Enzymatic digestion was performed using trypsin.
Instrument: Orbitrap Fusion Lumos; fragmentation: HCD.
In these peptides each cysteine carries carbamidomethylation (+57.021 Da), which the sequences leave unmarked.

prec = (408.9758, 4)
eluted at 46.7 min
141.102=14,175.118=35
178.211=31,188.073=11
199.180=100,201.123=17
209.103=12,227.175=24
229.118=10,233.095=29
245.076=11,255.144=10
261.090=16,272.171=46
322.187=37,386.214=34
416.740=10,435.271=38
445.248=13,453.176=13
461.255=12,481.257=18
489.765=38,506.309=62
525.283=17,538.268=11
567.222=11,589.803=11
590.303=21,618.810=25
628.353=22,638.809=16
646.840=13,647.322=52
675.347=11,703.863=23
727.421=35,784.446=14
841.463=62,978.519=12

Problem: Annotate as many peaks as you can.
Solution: 175.118: y_1, 272.171: y_2, 386.214: y_3, 628.353: y_4, 727.421: y_5, 841.463: y_6, 978.519: y_7, 489.765: y_7^2+, 525.283: y_8^2+, 589.803: y_9^2+, 647.322: y_10^2+, 703.863: y_11^2+, 227.175: b_2, 255.144: y_2-17, 481.257: y_7-17^2+, 638.809: y_10-17^2+, 199.180: a_2, 201.123: internal LD-28, 209.103: internal AH, 229.118: internal LD, 245.076: internal DE

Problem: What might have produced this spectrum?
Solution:
1) IILDEAHNVK[GG]NPR | very high, 99%

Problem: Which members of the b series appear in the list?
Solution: b2.

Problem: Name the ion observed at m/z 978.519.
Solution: m/z: 978.519 | Ion: y_7 | Description: the last 7 residues (HNVKNPR), charge 1+

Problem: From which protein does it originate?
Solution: Transcription termination factor 2 (TTF2, Q9UNY4), residues 734 to 746.